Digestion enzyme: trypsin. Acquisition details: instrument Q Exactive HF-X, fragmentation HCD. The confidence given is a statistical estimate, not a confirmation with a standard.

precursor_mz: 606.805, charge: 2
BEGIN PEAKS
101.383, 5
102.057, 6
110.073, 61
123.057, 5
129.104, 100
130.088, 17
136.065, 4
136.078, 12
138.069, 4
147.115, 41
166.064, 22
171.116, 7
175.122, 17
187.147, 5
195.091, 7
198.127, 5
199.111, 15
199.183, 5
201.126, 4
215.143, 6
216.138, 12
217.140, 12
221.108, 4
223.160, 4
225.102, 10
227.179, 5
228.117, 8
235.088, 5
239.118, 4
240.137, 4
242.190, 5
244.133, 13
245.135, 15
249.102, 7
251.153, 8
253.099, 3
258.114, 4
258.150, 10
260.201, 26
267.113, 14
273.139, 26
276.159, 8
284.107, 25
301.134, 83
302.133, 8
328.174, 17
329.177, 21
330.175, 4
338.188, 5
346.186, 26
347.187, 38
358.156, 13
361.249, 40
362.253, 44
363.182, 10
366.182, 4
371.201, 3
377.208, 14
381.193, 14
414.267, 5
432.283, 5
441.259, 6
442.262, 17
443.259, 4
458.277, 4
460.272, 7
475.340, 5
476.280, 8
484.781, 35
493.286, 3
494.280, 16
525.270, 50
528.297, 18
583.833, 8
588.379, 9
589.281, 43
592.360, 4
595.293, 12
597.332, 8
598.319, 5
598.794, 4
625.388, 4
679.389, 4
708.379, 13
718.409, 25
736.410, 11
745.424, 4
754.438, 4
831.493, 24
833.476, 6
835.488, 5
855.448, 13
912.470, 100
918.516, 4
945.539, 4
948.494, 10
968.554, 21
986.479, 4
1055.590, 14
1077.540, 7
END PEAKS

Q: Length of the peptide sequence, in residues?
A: It has 9 residues.

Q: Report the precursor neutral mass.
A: In daltons, 1211.595, from (m/z − 1.00728) × 2.

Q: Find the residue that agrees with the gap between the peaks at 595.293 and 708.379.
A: It works out to 113.086, which fits leucine or isoleucine (L/I) (residue mass 113.084).

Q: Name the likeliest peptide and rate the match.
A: YHGFIYQER
ID confidence: 99%

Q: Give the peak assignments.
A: 102.06 -> Imm-E, 110.07 -> Imm-H, 136.08 -> Imm-Y, 175.12 -> y1, 273.14 -> a2, 301.13 -> b2, 358.16 -> b3, 525.27 -> y8^2, 595.29 -> y4, 708.38 -> y5, 855.45 -> y6, 912.47 -> y7

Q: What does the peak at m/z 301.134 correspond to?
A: m/z: 301.134 | Ion: b2 | Description: the first 2 residues (YH), charge 1+

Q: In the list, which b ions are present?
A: b2 and b3.